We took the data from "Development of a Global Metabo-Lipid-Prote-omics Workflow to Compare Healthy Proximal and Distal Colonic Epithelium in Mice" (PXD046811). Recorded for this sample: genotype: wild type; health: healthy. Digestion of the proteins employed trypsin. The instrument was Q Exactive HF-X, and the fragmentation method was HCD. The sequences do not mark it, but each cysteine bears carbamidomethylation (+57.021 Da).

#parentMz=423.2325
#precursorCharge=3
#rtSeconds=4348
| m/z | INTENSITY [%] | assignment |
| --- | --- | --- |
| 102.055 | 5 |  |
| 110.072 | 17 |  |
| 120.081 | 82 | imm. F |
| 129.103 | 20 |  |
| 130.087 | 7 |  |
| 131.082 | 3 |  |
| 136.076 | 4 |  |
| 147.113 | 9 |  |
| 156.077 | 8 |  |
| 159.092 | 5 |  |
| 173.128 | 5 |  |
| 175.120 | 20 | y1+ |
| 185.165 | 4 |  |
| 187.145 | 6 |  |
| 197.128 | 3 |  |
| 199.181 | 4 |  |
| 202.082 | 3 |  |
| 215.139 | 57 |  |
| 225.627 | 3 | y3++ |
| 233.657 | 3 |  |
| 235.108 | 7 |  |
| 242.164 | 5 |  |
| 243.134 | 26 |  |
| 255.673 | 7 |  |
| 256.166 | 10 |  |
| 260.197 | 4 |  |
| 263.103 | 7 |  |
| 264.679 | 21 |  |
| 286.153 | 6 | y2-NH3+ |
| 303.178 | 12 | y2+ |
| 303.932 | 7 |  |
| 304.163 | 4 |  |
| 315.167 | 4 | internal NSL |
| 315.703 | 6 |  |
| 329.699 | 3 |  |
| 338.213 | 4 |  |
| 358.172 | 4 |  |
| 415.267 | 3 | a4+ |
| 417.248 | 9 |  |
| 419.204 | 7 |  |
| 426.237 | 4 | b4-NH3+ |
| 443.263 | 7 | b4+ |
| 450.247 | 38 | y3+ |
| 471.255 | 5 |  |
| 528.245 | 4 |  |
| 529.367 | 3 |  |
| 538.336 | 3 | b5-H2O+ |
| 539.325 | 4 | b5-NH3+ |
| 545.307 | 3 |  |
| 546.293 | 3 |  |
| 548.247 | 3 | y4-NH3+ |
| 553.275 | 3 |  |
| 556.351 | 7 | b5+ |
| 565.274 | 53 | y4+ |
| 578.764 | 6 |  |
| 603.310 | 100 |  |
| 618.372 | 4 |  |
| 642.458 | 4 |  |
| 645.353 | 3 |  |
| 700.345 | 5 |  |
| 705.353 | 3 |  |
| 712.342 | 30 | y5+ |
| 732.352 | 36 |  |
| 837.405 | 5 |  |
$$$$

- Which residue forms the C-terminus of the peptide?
  R, arginine.

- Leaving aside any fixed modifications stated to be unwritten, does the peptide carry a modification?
  No.

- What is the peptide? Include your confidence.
  LKNSLFDFQR
Certainty: firm

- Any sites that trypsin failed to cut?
  1, after K2.

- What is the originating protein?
  Fibrinogen alpha chain (Fga, E9PV24), residues 89 to 98.